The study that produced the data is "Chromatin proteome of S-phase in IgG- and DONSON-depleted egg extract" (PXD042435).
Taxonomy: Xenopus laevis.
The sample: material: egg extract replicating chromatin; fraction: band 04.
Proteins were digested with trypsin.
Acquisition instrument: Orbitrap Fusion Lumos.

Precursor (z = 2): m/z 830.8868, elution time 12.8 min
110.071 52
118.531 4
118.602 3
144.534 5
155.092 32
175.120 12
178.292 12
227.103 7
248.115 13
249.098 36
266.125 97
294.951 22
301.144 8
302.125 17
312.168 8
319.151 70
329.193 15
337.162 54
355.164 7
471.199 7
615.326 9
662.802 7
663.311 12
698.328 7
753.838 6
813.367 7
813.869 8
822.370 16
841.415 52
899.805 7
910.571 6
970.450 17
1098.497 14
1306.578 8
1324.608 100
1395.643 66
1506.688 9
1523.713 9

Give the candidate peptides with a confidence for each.
HQAPEQEPETANPGR
Probability correct: 99%
Other contenders: nothing close

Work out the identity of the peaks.
y12	1324.608
b2	266.125
b3-18	319.151
y13	1395.643
b3	337.162
y8	841.415
H immonium	110.071
b2-17	249.098
y9	970.450
precursor-17(2+)	822.370
y3	329.193
y10	1098.497
b2-18	248.115
y1	175.120
y6	615.326
y14	1523.713
y14-17	1506.688
y12-18	1306.578
y3-17	312.168
y13(2+)	698.328
internal PE	227.103
y12(2+)	662.802
y14-17(2+)	753.838

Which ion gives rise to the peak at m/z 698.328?
You are looking at y13(2+) at m/z 698.328, which corresponds to the last 13 residues (APEQEPETANPGR), charge 2+.

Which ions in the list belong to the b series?
b2 and b3.

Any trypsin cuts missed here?
No, none.

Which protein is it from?
Tyrosine-protein kinase BAZ1B (XELAEV_18011800mg, A0A974DMJ9), residues 1423 to 1437.